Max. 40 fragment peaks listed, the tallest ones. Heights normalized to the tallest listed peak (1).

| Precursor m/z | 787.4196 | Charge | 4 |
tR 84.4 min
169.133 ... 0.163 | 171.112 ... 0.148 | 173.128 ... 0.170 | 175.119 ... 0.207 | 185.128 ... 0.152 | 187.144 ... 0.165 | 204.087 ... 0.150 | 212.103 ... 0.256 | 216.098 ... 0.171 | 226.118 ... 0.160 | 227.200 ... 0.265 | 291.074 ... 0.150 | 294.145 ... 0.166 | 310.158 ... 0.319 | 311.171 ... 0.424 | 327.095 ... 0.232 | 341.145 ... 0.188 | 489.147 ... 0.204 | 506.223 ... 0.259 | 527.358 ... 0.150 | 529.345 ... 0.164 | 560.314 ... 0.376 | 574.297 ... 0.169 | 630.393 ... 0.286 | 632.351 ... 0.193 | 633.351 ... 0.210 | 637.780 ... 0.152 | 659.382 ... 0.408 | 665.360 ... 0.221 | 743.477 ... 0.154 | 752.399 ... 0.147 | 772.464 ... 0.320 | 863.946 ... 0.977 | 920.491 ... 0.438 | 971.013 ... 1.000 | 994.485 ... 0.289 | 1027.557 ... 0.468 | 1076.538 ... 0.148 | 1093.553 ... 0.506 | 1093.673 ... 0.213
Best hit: NPVPGTVVDDVITLPERYDFFLVSQAVR
Assignment confidence: highly likely
Monoisotopic mass: 3145.6448 Da | Error: +1.4 ppm | Intensity explained: 58% | Bond coverage: 12 of 27 | From protein: Protein aubergine (aub, O76922) | Precursor neutral mass: 3145.649 Da | Order not fixed by the main ion series: N1-P2, P4-V7, V8-D10, P15-F21, S24-V27
Fragment matches: 175.119: y1+, 560.314: y5+, 659.382: y6+, 772.464: y7+, 863.946: y14++, 920.491: y15++, 971.013: y16++, 1027.557: y17++, 212.103: b2+, 311.171: b3+, 665.360: b7+, 994.485: b10+, 1093.553: b11+, 294.145: b3-NH3+, 171.112: AV internal, 216.098: SQ internal

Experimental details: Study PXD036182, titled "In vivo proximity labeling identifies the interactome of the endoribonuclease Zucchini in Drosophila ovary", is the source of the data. Source species: Drosophila melanogaster. The sample: material: ovary; genotype: transgenic Zucchini-TurboID; treatment: bait: Zucchini-TurboID; extract: streptavidin-enriched biotinylated peptides. Protein cleavage by trypsin. MS/MS on Orbitrap Eclipse, fragmentation by HCD.